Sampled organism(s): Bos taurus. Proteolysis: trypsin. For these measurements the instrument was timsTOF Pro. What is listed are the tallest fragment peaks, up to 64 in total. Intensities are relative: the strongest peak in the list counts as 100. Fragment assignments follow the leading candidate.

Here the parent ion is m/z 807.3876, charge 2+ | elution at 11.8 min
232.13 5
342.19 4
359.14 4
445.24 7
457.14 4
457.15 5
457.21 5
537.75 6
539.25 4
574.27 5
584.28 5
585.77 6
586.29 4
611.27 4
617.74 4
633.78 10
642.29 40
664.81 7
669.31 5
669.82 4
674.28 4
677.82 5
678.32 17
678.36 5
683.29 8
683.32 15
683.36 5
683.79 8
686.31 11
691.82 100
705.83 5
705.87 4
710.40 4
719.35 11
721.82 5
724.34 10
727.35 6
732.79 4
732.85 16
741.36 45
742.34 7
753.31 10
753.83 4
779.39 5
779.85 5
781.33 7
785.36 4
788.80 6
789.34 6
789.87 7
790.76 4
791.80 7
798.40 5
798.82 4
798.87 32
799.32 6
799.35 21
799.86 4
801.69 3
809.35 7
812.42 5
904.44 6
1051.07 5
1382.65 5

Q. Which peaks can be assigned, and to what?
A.
m/z 232.13: y2
m/z 445.24: y4
m/z 574.27: y5
m/z 342.19: b3
m/z 584.28: b5
m/z 683.36: b6
m/z 642.29: b11++
m/z 1382.65: b12
m/z 691.82: b12++
m/z 741.36: b13++
m/z 633.78: b11-NH3++
m/z 683.32: b12-NH3++
m/z 732.85: b13-NH3++
m/z 798.87: precursor-NH3++
m/z 457.21: internal VQDN

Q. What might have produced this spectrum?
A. GRQNQVQDNENVVN (prob. 98%)